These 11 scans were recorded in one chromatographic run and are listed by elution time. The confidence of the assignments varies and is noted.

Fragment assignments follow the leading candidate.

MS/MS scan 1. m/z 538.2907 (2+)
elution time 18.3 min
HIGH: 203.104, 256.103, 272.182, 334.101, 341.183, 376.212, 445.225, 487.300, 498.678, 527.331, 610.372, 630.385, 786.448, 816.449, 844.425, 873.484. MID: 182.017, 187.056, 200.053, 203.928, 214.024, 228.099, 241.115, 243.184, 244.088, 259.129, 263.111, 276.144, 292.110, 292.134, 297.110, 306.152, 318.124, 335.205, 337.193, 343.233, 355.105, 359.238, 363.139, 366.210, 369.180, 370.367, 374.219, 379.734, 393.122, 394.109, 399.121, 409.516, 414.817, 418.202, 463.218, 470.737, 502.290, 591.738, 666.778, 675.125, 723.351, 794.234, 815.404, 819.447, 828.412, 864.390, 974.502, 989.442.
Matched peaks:
359.24 y3 +AIR
527.33 y5 +PA
786.45 y8 +GTT
873.48 y9 +S
203.10 b2 +TT
610.37 y6-H2O
Match: TTSGTTPAAIR (prob. 90%)

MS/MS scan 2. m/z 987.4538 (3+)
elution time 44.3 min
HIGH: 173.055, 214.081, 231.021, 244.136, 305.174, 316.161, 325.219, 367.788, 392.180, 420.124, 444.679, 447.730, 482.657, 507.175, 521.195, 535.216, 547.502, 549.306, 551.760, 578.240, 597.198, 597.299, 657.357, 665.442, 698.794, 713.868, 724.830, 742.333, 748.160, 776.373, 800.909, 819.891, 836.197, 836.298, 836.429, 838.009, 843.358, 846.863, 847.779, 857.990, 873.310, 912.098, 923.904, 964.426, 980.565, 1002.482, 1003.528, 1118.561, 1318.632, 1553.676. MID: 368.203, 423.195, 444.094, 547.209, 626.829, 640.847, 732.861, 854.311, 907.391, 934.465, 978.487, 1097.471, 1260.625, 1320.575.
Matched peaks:
964.43 y10
1553.68 y16
836.43 b7
978.49 b9 +AA
732.86 b15^2
776.37 b16^2 +S
819.89 b17^2 +S
316.16 y3-NH3
1097.47 y24-H2O^2
1118.56 b11-H2O
Match: LEQQLHSAATGPSSGSSINMSGVDSGEGTR (prob. 60%); else none of these (prob. 40%)

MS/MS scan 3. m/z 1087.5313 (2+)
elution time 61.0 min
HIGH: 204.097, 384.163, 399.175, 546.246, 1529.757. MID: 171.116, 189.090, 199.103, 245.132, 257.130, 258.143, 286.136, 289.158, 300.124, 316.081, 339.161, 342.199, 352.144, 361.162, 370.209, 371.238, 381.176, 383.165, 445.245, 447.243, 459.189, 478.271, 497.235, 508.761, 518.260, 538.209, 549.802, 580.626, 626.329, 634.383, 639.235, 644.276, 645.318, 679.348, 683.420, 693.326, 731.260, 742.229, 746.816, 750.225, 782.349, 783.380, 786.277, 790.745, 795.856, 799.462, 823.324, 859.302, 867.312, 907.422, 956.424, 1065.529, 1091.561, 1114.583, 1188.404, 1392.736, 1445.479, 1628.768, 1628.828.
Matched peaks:
1529.76 y15
1628.83 y16 +V
399.18 b3 +NFH
546.25 b4 +F
645.32 b5 +V
956.42 b8 +HSS
371.24 y3-H2O
Match: NFHFVHSSADVDSVVSGTLR (prob. 60%); else none of these (prob. 40%)

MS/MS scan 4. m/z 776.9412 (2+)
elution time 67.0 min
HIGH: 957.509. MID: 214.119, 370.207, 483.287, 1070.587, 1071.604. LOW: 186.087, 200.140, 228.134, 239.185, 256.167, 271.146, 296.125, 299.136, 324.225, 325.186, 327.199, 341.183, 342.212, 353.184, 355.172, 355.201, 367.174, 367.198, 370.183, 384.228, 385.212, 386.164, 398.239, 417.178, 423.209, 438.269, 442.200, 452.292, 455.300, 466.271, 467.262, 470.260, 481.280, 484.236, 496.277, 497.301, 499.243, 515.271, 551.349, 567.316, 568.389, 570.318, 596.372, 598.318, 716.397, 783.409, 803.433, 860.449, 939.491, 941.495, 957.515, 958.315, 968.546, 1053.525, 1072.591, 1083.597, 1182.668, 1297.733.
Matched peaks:
716.40 y7
803.43 y8 +S
860.45 y9 +G
957.51 y10 +P
1070.59 y11 +L
1297.73 y13 +NI
256.17 b3 +GVV
370.21 b4 +N
483.29 b5 +I
596.37 b6 +L
939.49 y10-H2O
470.26 y10-H2O^2
353.18 b4-NH3
466.27 b5-NH3
342.21 a4
186.09 int. GQ
200.14 int. NI-CO
214.12 int. VN
228.13 int. NI
299.14 int. PGSG
324.23 int. ILP
327.20 int. VNI
386.16 int. PGSGS
398.24 int. LVGQ
438.27 int. NILP
Match: GVVNILPGSGSLVGQR (prob. 90%)

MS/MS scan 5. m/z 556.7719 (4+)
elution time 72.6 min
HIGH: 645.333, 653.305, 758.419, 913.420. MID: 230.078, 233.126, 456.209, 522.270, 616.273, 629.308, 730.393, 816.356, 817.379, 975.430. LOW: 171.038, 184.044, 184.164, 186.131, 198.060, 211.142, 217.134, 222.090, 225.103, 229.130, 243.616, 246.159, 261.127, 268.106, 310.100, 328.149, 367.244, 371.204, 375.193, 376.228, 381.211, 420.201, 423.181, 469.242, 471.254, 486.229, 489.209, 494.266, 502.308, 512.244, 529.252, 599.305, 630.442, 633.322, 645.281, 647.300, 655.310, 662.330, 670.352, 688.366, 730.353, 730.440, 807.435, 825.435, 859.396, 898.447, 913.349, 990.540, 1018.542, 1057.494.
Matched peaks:
371.20 y3 +HSK
486.23 y4 +D
243.62 y4^2
730.35 y6 +IM
859.40 y7 +E
1057.49 y9 +PT
529.25 y9^2
633.32 y16^3
230.08 b2 +DN
310.10 b3-NH3
423.18 b4-NH3
Match: DNPLVNYTHLPTEIMDHSK (prob. 90%)

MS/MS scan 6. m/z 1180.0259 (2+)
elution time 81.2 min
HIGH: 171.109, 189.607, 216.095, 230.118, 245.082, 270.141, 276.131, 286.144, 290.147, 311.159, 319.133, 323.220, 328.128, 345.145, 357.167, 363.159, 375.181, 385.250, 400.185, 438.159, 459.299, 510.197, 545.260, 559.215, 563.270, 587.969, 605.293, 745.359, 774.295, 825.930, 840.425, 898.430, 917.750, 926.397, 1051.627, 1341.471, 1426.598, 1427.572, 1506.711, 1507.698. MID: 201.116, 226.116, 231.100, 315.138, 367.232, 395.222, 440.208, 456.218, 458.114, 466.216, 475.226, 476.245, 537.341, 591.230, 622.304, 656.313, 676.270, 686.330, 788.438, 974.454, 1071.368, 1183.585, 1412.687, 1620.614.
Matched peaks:
290.15 y2 +DR
605.29 y5 +SID
1426.60 y12
216.10 b2 +NT
345.15 b3 +E
545.26 b5 +IS
440.21 b4-H2O
Match: NTEISFQLGEEFEETSIDDR (prob. 90%)

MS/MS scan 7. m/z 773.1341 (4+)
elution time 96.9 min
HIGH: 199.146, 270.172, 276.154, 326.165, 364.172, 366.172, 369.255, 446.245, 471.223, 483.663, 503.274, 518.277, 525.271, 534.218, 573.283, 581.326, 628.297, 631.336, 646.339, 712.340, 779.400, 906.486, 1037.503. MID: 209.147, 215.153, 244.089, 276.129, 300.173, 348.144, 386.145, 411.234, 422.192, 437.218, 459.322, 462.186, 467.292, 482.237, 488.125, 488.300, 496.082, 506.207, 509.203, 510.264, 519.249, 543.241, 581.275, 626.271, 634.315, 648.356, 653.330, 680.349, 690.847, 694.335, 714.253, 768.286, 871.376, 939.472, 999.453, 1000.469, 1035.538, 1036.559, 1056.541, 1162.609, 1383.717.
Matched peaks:
276.15 y2 +EK
518.28 y4 +EL
646.34 y5 +Q
906.49 y7 +LF
1162.61 y9 +QQ
712.34 b6
690.85 b12^2
694.34 b6-H2O
1037.50 b9-H2O
Match: EFANIHPFVPLDQAQGYQQLFQELEK (prob. 90%)

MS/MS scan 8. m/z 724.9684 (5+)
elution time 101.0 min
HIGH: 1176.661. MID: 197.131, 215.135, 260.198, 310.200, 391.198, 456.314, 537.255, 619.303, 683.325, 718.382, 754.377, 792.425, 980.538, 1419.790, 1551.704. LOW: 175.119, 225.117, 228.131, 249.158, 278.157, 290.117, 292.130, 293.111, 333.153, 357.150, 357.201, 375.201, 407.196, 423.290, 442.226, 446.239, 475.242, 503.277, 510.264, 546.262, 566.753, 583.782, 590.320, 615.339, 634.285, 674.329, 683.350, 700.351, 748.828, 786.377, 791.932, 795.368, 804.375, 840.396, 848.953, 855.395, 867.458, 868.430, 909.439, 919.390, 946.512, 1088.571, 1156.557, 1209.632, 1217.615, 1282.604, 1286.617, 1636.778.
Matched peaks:
175.12 y1 +R
683.33 y5
754.38 y6 +A
867.46 y7 +L
980.54 y8 +L
1176.66 y10 +PV
1419.79 y13 +GSV
791.93 y14^2 +Y
391.20 b3 +LYN
619.30 b5 +LD
718.38 b6 +V
1156.56 b9 +FQY
442.23 y3-NH3
249.16 a2
292.13 int. QY
293.11 int. YE
375.20 int. VFQ
407.20 int. YGSV
Match: LYNLDVFQYELNNPMALYGSVPVLLAHSFHR (prob. 90%)

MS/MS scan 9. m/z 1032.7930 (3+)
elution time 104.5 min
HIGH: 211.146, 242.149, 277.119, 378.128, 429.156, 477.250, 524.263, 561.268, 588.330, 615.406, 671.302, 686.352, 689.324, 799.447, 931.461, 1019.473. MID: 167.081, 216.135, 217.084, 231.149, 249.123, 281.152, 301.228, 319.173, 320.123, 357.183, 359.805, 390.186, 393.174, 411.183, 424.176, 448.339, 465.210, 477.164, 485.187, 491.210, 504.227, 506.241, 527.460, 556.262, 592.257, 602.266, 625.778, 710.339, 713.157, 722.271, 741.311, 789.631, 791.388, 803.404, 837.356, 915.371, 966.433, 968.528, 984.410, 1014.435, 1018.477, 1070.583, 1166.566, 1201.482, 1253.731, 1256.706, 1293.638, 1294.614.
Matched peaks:
319.17 y3 +GSR
561.27 y5 +NQ
689.32 y6 +Q
931.46 y8 +EL
1018.48 y9 +S
1293.64 y12 +GAF
277.12 b2 +EF
837.36 b8
984.41 b9 +F
722.27 b7-H2O
249.12 a2
1019.47 y9 13C
Match: EFFGSGDPFSELFDDLGAFSELQNQGSR (prob. 90%)

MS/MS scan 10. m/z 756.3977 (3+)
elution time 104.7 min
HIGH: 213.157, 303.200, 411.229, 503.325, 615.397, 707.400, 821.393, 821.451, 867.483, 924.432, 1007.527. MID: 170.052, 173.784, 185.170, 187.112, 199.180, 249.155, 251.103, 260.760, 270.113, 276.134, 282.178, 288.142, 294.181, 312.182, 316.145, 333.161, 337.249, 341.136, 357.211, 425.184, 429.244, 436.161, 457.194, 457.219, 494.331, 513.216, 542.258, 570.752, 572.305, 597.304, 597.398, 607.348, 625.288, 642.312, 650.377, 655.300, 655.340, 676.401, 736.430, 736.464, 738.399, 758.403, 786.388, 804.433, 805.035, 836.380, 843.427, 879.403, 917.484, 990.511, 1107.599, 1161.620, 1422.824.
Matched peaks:
303.20 y3 +VGK
503.33 y5 +SI
650.38 y6 +F
707.40 y7 +G
821.45 y8 +N
411.23 y8^2
1007.53 y9 +W
213.16 b2 +LV
494.33 b5 +LPA
736.46 b7 +LE
1161.62 b10 +MMY
804.43 y8-NH3
990.51 y9-NH3
282.18 int. LPA
357.21 int. SIVG
457.22 int. VWNG
542.26 int. PALEM
Match: LVLPALEMMYVWNGFSIVGK (prob. 99%)

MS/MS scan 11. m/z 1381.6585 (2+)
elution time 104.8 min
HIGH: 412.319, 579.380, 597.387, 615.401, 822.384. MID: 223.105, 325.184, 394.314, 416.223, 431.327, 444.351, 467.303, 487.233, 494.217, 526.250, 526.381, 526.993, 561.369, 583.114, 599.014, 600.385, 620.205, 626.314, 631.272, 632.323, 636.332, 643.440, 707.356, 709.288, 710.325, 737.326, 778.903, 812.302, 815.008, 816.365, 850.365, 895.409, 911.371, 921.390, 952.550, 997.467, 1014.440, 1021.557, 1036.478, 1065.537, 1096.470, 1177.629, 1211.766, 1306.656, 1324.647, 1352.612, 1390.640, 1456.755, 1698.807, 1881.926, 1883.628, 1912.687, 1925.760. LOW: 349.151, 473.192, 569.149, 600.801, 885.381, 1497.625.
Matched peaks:
636.33 y4
707.36 y5 +A
822.38 y6 +D
1306.66 y11
885.38 b8
1014.44 b9 +E
Match: FPEDGPELEEVLTQLATADAQFWR (prob. 90%)

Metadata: The sample derives from Rattus norvegicus. Conditions of this sample: strain: Sprague-Dawley; material: liver tissue. Proteolytic enzyme: trypsin. Acquisition was done on impact II.